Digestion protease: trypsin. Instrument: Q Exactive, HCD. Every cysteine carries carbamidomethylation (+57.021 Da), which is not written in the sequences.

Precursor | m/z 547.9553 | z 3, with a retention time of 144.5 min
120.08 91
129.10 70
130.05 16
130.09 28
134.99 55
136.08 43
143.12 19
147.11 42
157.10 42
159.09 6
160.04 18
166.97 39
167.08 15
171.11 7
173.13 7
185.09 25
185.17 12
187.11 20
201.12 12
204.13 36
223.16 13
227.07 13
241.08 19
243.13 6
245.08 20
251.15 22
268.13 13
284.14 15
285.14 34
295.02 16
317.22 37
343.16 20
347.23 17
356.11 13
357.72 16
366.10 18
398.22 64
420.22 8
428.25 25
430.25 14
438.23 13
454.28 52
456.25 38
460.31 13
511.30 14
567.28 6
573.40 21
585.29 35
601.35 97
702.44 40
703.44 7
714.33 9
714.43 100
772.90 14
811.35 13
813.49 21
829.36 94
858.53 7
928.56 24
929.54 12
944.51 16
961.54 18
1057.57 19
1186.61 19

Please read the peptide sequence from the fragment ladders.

A precursor at m/z 547.9553 with charge 3+ means a neutral mass of 1640.844 Da.

From the C-terminus, the y series, with water plus one proton (19.018) as its origin:
y1 147.11: +128.09 = K
y2 204.13: +57.02 = G
y3 317.22: +113.09 = L/I
y4 454.28: +137.06 = H
y5 601.35: +147.07 = F
y6 714.43: +113.08 = L/I
y ion 1057.57: +343.14 = a gap of unknown composition
y ion 1186.61: +129.04 = E
The whole peptide (MH+) lies 455.24 above the last y ion, matching a gap of unknown composition

Beginning at a proton (1.007), read the b ions from the N-terminus:
b2 185.09: +184.08 = a mass that would fit P + S
b4 343.16: +158.07 = a mass that would fit A + S, or G + T
b5 456.25: +113.09 = L/I
b6 585.29: +129.04 = E
b7 714.33: +129.04 = E
b8 829.36: +115.03 = D

The complement of y 714.43 lies 99.07 from b 829.36: V

That gives (184.08 Da)(158.07 Da)LEEDVLFHLGK; these steps do not settle the rest. Any L could be I.

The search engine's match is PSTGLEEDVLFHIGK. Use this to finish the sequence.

184.08 Da is PS, whose residues add up to 184.085.
158.07 Da is TG, whose residues add up to 158.069.
The peptide's calculated mass is 1640.841 Da.

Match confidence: 0.99
Annotation:
- 120.08: imm F
- 129.10: y1-H2O+
- 130.09: y1-NH3+
- 143.12: int. GL-CO
- 147.11: y1+
- 157.10: a2+
- 167.08: b2-H2O+
- 171.11: int. GL
- 185.09: b2+
- 187.11: y2-NH3+
- 204.13: y2+
- 223.16: int. HI-CO
- 227.07: int. ED-H2O
- 243.13: int. LE
- 245.08: int. ED
- 251.15: int. HI
- 268.13: b3-H2O+
- 285.14: int. FH
- 317.22: y3+
- 343.16: b4+
- 357.72: y6++
- 398.22: int. LFH
- 428.25: a5+
- 438.23: b5-H2O+
- 454.28: y4+
- 456.25: b5+
- 511.30: int. LFHI
- 567.28: b6-H2O+
- 585.29: b6+
- 601.35: y5+
- 714.33: b7+
- 714.43: y6+
- 772.90: y14++
- 811.35: b8-H2O+
- 829.36: b8+
- 1057.57: y9+
- 1186.61: y10+